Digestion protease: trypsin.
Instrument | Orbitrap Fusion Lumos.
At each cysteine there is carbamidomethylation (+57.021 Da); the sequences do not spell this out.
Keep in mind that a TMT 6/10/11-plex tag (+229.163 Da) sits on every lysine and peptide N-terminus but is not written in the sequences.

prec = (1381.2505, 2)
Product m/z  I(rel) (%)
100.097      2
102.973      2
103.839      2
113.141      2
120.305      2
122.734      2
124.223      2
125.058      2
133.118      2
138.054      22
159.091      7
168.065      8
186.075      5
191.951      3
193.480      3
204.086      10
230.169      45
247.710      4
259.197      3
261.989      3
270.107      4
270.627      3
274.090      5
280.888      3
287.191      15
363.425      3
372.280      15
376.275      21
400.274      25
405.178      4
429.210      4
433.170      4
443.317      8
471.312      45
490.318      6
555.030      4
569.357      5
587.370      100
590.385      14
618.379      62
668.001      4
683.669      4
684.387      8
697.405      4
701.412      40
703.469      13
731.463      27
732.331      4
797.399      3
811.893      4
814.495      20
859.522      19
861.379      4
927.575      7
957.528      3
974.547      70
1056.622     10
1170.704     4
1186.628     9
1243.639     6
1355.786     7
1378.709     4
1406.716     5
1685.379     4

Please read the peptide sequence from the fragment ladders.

Precursor neutral mass is 2760.486 Da (m/z 1381.2505, charge state 2+).

Stepping through the y ions from the C-terminus, beginning from water plus a proton (19.018):
y1 376.275: +357.257 = K(+229.16)
y2 490.318: +114.043 = N
y3 587.370: +97.052 = P
y4 701.412: +114.042 = N
y5 814.495: +113.083 = L/I
y6 927.575: +113.080 = L/I
y7 1056.622: +129.047 = E
y9 1355.786: +299.164 = perhaps L/I + W (order unknown)
Subtracting the last y ion from MH+: 1405.71 = residues left unassigned

The b series is read from the N-terminus and starts from a proton (1.007):
b1 287.191: +286.184 = G with the terminal +229.16
b2 400.274: +113.083 = L/I
b3 471.312: +71.038 = A
b4 618.379: +147.067 = F
b5 731.463: +113.084 = L/I
b6 859.522: +128.059 = Q
b7 974.547: +115.025 = D
b9 1186.628: +212.081 = perhaps D + P (order unknown)
b10 1243.639: +57.011 = G
b11 1406.716: +163.077 = Y

The steps fix GLAFLQD<gap 212.081>GY<gap 299.164>ELLNPNK, where a mass stands for residues that they leave open. L is written for L/I.

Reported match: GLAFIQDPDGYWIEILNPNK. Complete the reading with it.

The gap of 212.081 is PD, calculated 212.080.
The gap of 299.164 is WI, calculated 299.163.
Peptide mass: 2760.489 Da (calculated).

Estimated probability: 0.99
Matched peaks: y3 at 587.37 | b7 at 974.55 | b4 at 618.38 | b3 at 471.31 | whole tag at 230.17 | y4 at 701.41 | b5 at 731.46 | b2 at 400.27 | y1 at 376.28 | y5 at 814.50 | b6 at 859.52 | a2 at 372.28 | b1 at 287.19 | a4 at 590.39 | a5 at 703.47 | y7 at 1056.62 | b9 at 1186.63 | y4-NH3 at 684.39 | a3 at 443.32 | W immonium at 159.09 | y6 at 927.58 | y9 at 1355.79 | y2 at 490.32 | b10 at 1243.64 | b11 at 1406.72 | y3-H2O at 569.36 | internal PDG at 270.11 | a11 at 1378.71 | internal WIE at 429.21 | internal PDGY at 433.17 | internal PDGYWI at 732.33 | b7-NH3 at 957.53 | a1 at 259.20